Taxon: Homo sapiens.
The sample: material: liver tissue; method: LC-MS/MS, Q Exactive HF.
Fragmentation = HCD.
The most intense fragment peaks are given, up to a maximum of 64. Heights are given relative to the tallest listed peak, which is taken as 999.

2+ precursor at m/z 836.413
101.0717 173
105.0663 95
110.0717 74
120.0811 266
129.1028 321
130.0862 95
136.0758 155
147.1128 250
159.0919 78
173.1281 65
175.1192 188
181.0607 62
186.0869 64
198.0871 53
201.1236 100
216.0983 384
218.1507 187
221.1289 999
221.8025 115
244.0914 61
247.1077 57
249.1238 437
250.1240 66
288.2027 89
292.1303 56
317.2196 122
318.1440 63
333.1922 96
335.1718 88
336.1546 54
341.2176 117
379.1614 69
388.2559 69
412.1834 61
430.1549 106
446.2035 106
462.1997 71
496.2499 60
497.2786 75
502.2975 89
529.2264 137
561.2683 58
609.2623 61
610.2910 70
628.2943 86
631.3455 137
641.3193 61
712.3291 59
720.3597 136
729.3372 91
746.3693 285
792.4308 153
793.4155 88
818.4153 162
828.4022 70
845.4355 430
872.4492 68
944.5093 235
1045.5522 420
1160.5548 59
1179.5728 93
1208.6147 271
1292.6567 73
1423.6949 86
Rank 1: TFSQYTVVDENAVAK (very high, 99%)
Molecular formula: C74H114N18O26 | Calculated monoisotopic mass: 1670.8152 Da | Share of listed intensity explained: 70% | Bond coverage: 13 of 14
Annotated peaks:
a2	221.13
b2	249.12
y8	845.44
y10	1045.55
int. SQ	216.10
y1-H2O	129.10
y7	746.37
y11	1208.61
imm F	120.08
y1	147.11
y9	944.51
y2	218.15
imm Q	101.07
imm Y	136.08
y6	631.35
y3	317.22
int. DENA	430.15
b4-H2O	446.20
y2-NH3	201.12
y1-NH3	130.09
y7-NH3	729.34
y5	502.30
y13	1423.69
y8-NH3	828.40
int. SQY	379.16
y4	388.26
int. NA	186.09
b3-H2O	318.14
int. EN	244.09
b5-H2O	609.26
int. QY	292.13
b3	336.15
int. SQ-H2O	198.09